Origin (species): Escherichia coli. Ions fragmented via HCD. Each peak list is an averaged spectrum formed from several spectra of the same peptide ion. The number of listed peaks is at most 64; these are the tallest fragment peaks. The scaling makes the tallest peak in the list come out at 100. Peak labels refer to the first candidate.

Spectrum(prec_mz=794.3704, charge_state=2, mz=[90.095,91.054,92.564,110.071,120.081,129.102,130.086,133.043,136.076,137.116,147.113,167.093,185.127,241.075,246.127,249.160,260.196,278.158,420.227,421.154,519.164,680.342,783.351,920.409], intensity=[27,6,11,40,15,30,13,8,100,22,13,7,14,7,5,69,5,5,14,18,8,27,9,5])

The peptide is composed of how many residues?
The peptide has 12 residues.

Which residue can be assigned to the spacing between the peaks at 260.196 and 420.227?
Peak-to-peak difference 160.031; matches cysteine (C) with carbamidomethylation, residue mass 160.031.

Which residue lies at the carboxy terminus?
The residue is lysine (K).

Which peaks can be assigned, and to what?
147.11 [y1], 260.20 [y2], 420.23 [y3], 680.34 [y5], 783.35 [y6], 920.41 [y7], 129.10 [y1-18], 130.09 [y1-17], 249.16 [a2], 241.08 [int(HC)], 421.15 [int(PYC(+57.02))], 519.16 [int(YDHC)], 110.07 [immonium H], 133.04 [immonium C(cam)], 136.08 [immonium Y]

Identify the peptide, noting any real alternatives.
LYIYDHCPYC(+57.02)LK
Probability correct: 0.99

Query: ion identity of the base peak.
m/z 136.076 is immonium Y: the immonium ion of tyrosine.

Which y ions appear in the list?
y1, y2, y3, y5, y6 and y7.

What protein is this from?
Glutaredoxin 2 (grxB, P0AC59), residues 3 to 14.

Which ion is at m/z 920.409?
Peak at m/z 920.409, assigned y7: the last 7 residues (HCPYCLK), charge 1+.